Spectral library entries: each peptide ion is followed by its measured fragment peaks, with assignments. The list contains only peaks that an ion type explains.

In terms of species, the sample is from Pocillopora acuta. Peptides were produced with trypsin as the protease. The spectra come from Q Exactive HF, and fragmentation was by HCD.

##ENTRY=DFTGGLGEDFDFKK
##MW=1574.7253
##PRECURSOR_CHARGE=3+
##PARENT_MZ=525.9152
| Peak m/z | I | Ion |
| --- | --- | --- |
| 120.081 | 612 | F immonium |
| 129.102 | 458 | y1-H2O |
| 130.086 | 167 | y1-NH3 |
| 131.081 | 31 | int. TG-CO |
| 143.118 | 97 | int. GL-CO |
| 147.113 | 308 | y1 |
| 159.076 | 106 | int. TG |
| 171.113 | 46 | int. GL |
| 187.071 | 50 | int. GE |
| 216.098 | 228 | int. TGG |
| 228.134 | 48 | int. GGL |
| 235.107 | 1000 | a2 |
| 263.102 | 167 | b2 |
| 275.208 | 82 | y2 |
| 276.171 | 61 | int. FK |
| 342.690 | 34 | y5^2+ |
| 378.128 | 35 | int. DFD |
| 422.277 | 115 | y3 |
| 493.235 | 83 | y8^2+ |
| 537.302 | 101 | y4 |
| 549.776 | 56 | y9^2+ |
| 578.287 | 60 | y10^2+ |
| 606.797 | 82 | y11^2+ |
| 648.314 | 39 | y12-H2O^2+ |
| 657.321 | 88 | y12^2+ |
| 684.372 | 113 | y5 |
| 799.399 | 158 | y6 |
| 928.439 | 63 | y7 |
| 967.449 | 44 | y8-H2O |
| 985.462 | 406 | y8 |
Certainty: 0.99

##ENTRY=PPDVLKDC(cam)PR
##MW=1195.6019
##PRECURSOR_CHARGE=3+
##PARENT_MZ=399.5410
| Peak m/z | I | Ion |
| --- | --- | --- |
| 84.081 | 340 | K-NH3 immonium |
| 86.097 | 1000 | L/I immonium |
| 175.119 | 167 | y1 |
| 310.139 | 129 | b3 |
| 312.155 | 272 | int. PDV |
| 338.167 | 143 | y5^2+ |
| 409.210 | 153 | b4 |
| 432.200 | 211 | y3 |
| 501.757 | 174 | y8^2+ |
| 547.232 | 515 | y4 |
| 550.281 | 480 | y9^2+ |
| 675.326 | 329 | y5 |
| 788.410 | 319 | y6 |
| 887.467 | 153 | y7 |
Certainty: 0.99

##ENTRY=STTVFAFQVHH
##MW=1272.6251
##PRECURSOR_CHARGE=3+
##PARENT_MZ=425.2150
| Peak m/z | I | Ion |
| --- | --- | --- |
| 101.071 | 107 | Q immonium |
| 110.071 | 211 | H immonium |
| 120.081 | 1000 | F immonium |
| 156.077 | 250 | y1 |
| 161.092 | 225 | a2 |
| 171.077 | 53 | b2-H2O |
| 173.128 | 455 | int. TV-CO |
| 183.112 | 35 | int. TV-H2O |
| 189.087 | 140 | b2 |
| 191.118 | 96 | int. FA-CO |
| 201.123 | 182 | int. TV |
| 219.113 | 75 | int. FA |
| 219.149 | 63 | int. VF-CO |
| 237.135 | 64 | int. VH |
| 247.144 | 39 | int. VF |
| 252.122 | 33 | y4-NH3^2+ |
| 272.122 | 77 | b3-H2O |
| 275.124 | 192 | y2-H2O |
| 276.133 | 58 | int. FQ |
| 293.135 | 150 | y2 |
| 334.169 | 43 | y5^2+ |
| 365.193 | 50 | int. QVH |
| 366.178 | 35 | int. FAF |
| 371.192 | 30 | b4-H2O |
| 392.203 | 110 | y3 |
| 443.220 | 45 | y7^2+ |
| 502.253 | 61 | y4-H2O |
| 503.236 | 85 | y4-NH3 |
| 512.262 | 34 | int. FQVH |
| 520.260 | 73 | y4 |
| 667.331 | 167 | y5 |
| 738.366 | 127 | y6 |
| 885.435 | 138 | y7 |
Certainty: 0.99

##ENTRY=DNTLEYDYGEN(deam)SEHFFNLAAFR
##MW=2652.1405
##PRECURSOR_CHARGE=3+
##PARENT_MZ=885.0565
| Peak m/z | I | Ion |
| --- | --- | --- |
| 230.077 | 854 | b2 |
| 313.114 | 1000 | b3-H2O |
| 331.125 | 853 | b3 |
| 426.197 | 340 | b4-H2O |
| 464.263 | 327 | y4 |
| 691.393 | 351 | y6 |
| 727.348 | 348 | y12^2+ |
| 820.374 | 494 | y14^2+ |
| 838.457 | 735 | y7 |
| 901.911 | 783 | y15^2+ |
| 959.427 | 494 | y16^2+ |
| 985.526 | 908 | y8 |
| 1040.960 | 770 | y17^2+ |
| 1096.469 | 345 | y18-H2O^2+ |
| 1105.477 | 614 | y18^2+ |
| 1122.582 | 631 | y9 |
| 1251.626 | 290 | y10 |
| 1338.668 | 359 | y11 |
| 1453.687 | 375 | y12 |
Certainty: 0.98